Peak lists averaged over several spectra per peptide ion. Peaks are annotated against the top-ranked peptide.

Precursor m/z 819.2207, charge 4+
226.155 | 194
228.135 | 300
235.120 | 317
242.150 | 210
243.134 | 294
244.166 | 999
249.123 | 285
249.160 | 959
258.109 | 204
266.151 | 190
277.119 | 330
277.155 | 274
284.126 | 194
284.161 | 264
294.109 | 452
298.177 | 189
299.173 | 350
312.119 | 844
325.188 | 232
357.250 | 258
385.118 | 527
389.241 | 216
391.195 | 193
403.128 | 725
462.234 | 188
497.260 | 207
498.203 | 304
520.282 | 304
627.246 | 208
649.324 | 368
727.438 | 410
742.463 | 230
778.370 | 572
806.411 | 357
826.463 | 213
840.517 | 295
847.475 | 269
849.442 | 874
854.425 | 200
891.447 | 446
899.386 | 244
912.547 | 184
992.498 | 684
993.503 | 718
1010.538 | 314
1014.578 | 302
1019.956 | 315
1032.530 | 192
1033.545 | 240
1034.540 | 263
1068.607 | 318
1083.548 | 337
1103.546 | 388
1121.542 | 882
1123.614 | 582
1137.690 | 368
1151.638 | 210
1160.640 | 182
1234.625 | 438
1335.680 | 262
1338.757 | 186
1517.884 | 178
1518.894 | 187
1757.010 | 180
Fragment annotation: 244.166: y2 +PK; 357.250: y3 +L; 727.438: y6 +EQL; 840.517: y7 +L; 1137.690: y10 +PSL; 277.155: b2 +YL; 826.463: b7; 1518.894: b15; 1338.757: b26++; 226.155: y2-H2O; 993.503: b10-H2O; 497.260: b10-H2O++; 249.160: a2; 228.135: internal GGL; 298.177: internal PSL; 299.173: internal AGGL; 325.188: internal GGLP
Shortlist:
- YLN(deam)AIIHAGGLPIALPHALAEPSLLEQLLPK - 0.70
- YLNAIIHAGGLPIALPHALAEPSLLEQ(deam)LLPK - 0.20
The peaks do not settle the modification site.
Source protein: Gamma-glutamyl-gamma-aminobutyrate hydrolase PuuD (puuD, P76038)
Position in protein: 31-61

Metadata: The sample comes from Escherichia coli. The method of fragmentation was HCD.